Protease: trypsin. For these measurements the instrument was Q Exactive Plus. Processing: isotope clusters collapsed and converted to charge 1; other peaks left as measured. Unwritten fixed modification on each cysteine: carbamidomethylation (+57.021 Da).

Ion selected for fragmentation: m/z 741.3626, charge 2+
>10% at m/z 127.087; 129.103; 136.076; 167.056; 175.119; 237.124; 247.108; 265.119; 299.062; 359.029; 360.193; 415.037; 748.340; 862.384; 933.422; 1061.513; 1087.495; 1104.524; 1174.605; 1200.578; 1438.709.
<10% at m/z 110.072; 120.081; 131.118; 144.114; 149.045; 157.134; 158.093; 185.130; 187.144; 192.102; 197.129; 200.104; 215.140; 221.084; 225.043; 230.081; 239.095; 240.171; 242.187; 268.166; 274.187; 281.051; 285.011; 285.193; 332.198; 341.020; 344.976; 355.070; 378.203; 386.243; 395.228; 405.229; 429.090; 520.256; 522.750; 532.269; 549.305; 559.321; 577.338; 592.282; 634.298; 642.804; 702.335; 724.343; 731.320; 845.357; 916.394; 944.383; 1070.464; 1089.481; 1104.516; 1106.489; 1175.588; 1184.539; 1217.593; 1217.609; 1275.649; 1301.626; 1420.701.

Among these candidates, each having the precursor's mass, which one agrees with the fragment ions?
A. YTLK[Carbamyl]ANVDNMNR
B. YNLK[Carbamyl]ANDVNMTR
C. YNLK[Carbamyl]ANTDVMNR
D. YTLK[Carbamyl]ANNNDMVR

D: YTLK[Carbamyl]ANNNDMVR. The matched b and y ions number 9 for A, 1 for B, 2 for C and 13 for D.

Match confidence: 0.90
Annotated peaks:
175.119 y1
274.187 y2
405.229 y3
520.256 y4
634.298 y5
748.340 y6
862.384 y7
933.422 y8
1104.524 y9
1217.609 y10
265.119 b2
378.203 b3
549.305 b4
158.093 y1-NH3
731.320 y6-NH3
845.357 y7-NH3
916.394 y8-NH3
1087.495 y9-NH3
1200.578 y10-NH3
1301.626 y11-NH3
247.108 b2-H2O
360.193 b3-H2O
237.124 a2
187.144 int. TL-CO
197.129 int. TL-H2O
215.140 int. TL
285.193 int. LK[Carbamyl]
386.243 int. TLK[Carbamyl]
136.076 Imm-Y